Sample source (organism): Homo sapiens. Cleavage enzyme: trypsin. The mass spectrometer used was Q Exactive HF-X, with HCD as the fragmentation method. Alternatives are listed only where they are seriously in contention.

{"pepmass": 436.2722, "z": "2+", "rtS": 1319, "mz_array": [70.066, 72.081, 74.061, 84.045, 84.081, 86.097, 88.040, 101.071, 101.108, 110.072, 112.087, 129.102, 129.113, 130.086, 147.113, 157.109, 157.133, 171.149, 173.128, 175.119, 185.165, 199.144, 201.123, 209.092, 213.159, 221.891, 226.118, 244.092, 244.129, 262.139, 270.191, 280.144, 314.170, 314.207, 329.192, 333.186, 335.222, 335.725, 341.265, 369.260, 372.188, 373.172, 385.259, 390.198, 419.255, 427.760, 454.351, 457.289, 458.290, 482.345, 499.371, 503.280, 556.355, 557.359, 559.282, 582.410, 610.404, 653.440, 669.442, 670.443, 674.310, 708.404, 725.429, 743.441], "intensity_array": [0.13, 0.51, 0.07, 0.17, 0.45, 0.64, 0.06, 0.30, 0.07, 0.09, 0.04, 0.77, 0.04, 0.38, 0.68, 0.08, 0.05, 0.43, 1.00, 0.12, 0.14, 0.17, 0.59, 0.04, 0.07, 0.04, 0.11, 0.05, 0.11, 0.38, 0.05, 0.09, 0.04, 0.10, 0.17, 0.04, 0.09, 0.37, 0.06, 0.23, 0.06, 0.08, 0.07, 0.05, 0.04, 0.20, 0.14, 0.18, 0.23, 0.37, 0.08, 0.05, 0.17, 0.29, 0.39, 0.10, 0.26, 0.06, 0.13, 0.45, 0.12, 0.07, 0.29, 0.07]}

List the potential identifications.
RLVIQDK (prob. 99%)

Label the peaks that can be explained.
72.081 = V immonium; 84.045 = Q-NH3 immonium; 84.081 = K-NH3 immonium; 86.097 = L/I immonium; 88.040 = D immonium; 101.071 = Q immonium; 101.108 = K immonium; 112.087 = R-NH3 immonium; 129.102 = y1-H2O; 129.113 = a1; 130.086 = y1-NH3; 147.113 = y1; 244.129 = y2-H2O; 262.139 = y2; 270.191 = b2; 341.265 = a3; 369.260 = b3; 372.188 = y3-H2O; 373.172 = y3-NH3; 390.198 = y3; 427.760 = precursor-NH3^2+; 454.351 = a4; 482.345 = b4; 503.280 = y4; 582.410 = a5; 610.404 = b5; 708.404 = b6-NH3; 725.429 = b6
Probably mixed in: TVIVKGPR [z=2] - 175.119 = y1; 201.123 = b2; 314.207 = b3; 329.192 = y3; 457.289 = y4; 556.355 = y5; 669.442 = y6